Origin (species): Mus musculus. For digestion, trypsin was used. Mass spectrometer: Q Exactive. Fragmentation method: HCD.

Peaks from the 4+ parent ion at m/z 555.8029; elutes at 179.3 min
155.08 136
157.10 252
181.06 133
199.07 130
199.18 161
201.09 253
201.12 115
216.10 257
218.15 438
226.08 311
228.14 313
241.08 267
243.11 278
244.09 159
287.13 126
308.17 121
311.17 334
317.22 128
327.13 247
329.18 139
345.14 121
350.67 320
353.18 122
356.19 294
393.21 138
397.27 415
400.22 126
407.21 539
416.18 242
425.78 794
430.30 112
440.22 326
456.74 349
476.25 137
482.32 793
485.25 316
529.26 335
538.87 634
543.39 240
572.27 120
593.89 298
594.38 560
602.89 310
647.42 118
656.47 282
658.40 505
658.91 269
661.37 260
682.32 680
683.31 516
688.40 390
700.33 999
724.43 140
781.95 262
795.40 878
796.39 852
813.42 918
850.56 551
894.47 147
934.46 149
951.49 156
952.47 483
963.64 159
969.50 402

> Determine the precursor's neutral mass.
2219.182 Da; that is (m/z − 1.00728) times 4.

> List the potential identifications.
ISQAEEDDQQLLGHLLLVAK (high)

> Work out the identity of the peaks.
b2 (201.12), y2 (218.15), internal SQA (287.13), internal LGH (308.17), b3-H2O (311.17), y3 (317.22), b3 (329.18), y7++ (397.27), b4 (400.22), internal SQAE (416.18), y8++ (425.78), y4 (430.30), y9++ (482.32), b5 (529.26), y10++ (538.87), y5 (543.39), y11-NH3++ (594.38), y11++ (602.89), y6 (656.47), y12-NH3++ (658.40), y13++ (724.43), y14++ (781.95), y8 (850.56), y9 (963.64)